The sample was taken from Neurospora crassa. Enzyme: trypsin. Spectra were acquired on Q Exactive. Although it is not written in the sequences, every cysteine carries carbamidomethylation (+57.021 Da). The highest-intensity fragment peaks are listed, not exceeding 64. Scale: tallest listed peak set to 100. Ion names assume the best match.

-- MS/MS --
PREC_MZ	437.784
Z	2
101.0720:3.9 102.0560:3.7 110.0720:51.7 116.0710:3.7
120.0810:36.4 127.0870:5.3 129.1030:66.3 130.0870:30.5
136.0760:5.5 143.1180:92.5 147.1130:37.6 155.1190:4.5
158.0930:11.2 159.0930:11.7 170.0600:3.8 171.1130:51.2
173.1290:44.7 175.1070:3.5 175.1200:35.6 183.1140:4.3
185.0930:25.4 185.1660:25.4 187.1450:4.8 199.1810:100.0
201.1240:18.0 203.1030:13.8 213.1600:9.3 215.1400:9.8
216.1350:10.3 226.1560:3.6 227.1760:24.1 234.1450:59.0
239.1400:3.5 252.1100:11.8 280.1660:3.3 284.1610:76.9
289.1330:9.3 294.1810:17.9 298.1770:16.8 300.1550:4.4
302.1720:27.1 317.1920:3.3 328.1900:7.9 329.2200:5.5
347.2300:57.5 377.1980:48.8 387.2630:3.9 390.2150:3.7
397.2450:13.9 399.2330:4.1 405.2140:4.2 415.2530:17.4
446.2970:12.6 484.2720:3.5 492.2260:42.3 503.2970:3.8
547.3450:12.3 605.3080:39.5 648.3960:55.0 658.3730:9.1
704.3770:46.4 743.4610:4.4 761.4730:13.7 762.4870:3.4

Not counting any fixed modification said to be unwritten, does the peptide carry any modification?
Nope.

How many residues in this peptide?
8 amino acid residues.

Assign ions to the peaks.
147.1130,y1+
234.1450,y2+
347.2300,y3+
446.2970,y4+
547.3450,y5+
648.3960,y6+
761.4730,y7+
227.1760,b2+
129.1030,y1-H2O+
130.0870,y1-NH3+
216.1350,y2-H2O+
329.2200,y3-H2O+
215.1400,y4-NH3++
743.4610,y7-H2O+
199.1810,a2+
284.1610,int(TTV-H2O)
302.1720,int(TTV)
415.2530,int(LTTV)

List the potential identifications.
ILTTVLSK (confident, 99%)

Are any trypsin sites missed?
No missed sites.

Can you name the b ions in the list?
b2.